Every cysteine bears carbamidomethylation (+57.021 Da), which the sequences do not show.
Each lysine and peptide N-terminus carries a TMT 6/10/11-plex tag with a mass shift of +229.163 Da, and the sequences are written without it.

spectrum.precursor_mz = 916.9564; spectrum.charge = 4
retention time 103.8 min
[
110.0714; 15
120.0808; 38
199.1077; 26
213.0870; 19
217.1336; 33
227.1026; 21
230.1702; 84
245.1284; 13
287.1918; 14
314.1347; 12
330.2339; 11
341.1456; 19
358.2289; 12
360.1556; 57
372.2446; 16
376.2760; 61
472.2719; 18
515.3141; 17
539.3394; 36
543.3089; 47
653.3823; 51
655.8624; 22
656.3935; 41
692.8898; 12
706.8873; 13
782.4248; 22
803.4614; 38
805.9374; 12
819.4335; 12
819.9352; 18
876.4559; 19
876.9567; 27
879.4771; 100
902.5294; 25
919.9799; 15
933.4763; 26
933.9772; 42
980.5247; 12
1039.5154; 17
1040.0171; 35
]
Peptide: GAGGALFVHRDTPENNPDTPFDFTPENYK
Assignment confidence: 99%
Mods: only the fixed ones | Molecular formula: C159[13C]8H244N40[15N]2O51 | Precursor mass error: -0.9 ppm | Matched intensity: 94% | Backbone bonds with an ion: 18 of 28 | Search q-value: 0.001 | Protein: NADH dehydrogenase [ubiquinone] flavoprotein 2, mitochondrial (Ndufv2, Q9D6J6) | Position in protein: 32-60 | Cleavage: one end was not made by the enzyme | Residues whose order the peaks leave open: H9-D11, T12-E14, P17-D18, T19-F23
Ions assigned:
m/z 110.0714: immonium H
m/z 120.0808: immonium F
m/z 199.1077: int. TP
m/z 213.0870: int. PD
m/z 217.1336: int. PF-CO
m/z 227.1026: int. PE
m/z 230.1702: tag ion
m/z 245.1284: int. PF
m/z 287.1918: b1
m/z 314.1347: int. DTP
m/z 330.2339: a2
m/z 341.1456: int. PEN
m/z 358.2289: b2
m/z 360.1556: int. PFD
m/z 376.2760: y1
m/z 472.2719: b4
m/z 515.3141: a5
m/z 539.3394: y2
m/z 543.3089: b5
m/z 653.3823: y3
m/z 655.8624: b11^2+
m/z 656.3935: b6
m/z 782.4248: y4
m/z 803.4614: b7
m/z 819.4335: b14^2+
m/z 819.9352: b14^2+ 13C
m/z 876.4559: b15^2+
m/z 876.9567: b15^2+ 13C
m/z 879.4771: y5
m/z 902.5294: b8
m/z 933.4763: b16^2+
m/z 933.9772: b16^2+ 13C
m/z 980.5247: y6
m/z 1039.5154: b18^2+
m/z 1040.0171: b18^2+ 13C

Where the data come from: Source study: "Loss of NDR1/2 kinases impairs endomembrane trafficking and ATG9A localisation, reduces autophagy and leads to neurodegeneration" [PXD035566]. In terms of species, the sample is from Mus musculus. Recorded for this sample: strain: C57BL/6J background; material: hippocampus; time: postnatal day 20; extract: total proteome (phospho-enrichment flow-through), high-pH reversed-phase fraction; tmt mix: 5 control and 5 Ndr1/2 double knockout hippocampi; fraction: high-pH fraction 4. enzyme=trypsin. Instrument and fragmentation method: Orbitrap Eclipse, HCD.